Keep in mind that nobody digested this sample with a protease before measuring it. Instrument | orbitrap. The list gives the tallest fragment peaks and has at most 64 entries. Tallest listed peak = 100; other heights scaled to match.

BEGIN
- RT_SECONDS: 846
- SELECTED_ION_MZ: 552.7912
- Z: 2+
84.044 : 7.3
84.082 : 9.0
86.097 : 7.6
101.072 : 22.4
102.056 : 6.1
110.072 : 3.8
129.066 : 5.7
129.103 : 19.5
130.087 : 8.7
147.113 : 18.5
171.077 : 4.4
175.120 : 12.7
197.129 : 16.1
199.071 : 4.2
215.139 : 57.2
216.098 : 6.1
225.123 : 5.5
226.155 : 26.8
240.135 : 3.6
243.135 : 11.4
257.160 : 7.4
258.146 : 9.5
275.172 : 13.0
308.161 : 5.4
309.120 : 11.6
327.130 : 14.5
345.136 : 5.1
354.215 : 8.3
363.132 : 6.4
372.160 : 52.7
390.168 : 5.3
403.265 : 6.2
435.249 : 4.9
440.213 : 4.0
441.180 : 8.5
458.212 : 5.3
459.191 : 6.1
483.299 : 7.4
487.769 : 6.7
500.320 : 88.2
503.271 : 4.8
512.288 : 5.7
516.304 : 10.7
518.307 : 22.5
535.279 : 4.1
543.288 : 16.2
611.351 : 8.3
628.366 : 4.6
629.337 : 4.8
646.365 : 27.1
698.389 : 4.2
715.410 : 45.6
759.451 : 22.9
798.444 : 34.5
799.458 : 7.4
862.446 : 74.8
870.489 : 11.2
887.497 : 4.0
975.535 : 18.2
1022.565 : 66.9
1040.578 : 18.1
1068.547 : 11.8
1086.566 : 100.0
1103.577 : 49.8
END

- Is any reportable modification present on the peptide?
  Yes, it carries oxidation on M3.

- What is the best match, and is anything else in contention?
  - EIM[Oxidation]SQPKQK	secure, 99%

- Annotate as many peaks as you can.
  y4+	500.32
y7+	862.45
a2+	215.14
b3-H2O+	372.16
y6+	715.41
y7-CH4SO+	798.44
internal-PK	226.16
imm Q	101.07
y1-H2O+	129.10
y1+	147.11
y8+	975.54
y2+	275.17
b2+	243.14
y2-NH3+	258.15
imm K-NH3	84.08
y1-NH3+	130.09
internal-QPK	354.22
y5-NH3+	611.35
imm L/I	86.10
y4-NH3+	483.30
y2-H2O+	257.16
imm E-H2O	84.04
internal-M[Oxidation]SQ	363.13
y3+	403.27
a1+	102.06
b4-H2O+	459.19
internal-SQ	216.10
b2-H2O+	225.12
b3+	390.17
y6-NH3+	698.39